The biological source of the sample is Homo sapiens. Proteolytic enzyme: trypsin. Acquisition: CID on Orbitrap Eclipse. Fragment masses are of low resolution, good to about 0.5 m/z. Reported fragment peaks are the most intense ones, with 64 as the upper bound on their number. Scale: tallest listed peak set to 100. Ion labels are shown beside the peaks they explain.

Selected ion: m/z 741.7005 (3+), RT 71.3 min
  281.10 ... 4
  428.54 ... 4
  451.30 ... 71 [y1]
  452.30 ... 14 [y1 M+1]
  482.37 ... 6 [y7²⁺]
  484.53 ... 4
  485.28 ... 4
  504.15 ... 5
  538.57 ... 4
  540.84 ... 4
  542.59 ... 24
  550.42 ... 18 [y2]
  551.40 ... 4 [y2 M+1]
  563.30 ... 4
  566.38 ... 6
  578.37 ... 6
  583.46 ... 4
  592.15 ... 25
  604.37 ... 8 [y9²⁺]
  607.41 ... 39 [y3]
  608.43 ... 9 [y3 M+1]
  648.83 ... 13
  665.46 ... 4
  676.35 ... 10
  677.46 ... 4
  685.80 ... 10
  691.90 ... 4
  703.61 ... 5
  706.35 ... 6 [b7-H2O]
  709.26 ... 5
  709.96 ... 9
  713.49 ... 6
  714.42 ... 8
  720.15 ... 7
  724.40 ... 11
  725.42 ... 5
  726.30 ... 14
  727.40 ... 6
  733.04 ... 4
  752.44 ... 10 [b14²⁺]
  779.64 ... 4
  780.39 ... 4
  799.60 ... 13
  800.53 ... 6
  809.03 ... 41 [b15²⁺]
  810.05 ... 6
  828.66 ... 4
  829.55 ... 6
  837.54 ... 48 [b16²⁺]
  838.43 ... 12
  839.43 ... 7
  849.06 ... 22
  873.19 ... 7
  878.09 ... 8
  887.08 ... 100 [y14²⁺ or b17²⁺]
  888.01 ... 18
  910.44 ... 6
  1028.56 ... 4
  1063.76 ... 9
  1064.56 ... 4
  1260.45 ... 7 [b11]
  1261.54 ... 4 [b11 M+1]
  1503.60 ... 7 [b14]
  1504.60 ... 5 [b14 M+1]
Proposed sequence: TGYESGEYEMLGEGLGVK(tmtpro)
Certainty: 99%
Modifications: a TMTpro tag on K18 | Molecular formula: C91[13C]7H152N20[15N]2O34S | Precursor error: +2.7 ppm | Species: Homo sapiens | Neutral mass: 2222.080 Da | Residues whose order the peaks leave open: T1-E9, M10-L11, G12-G14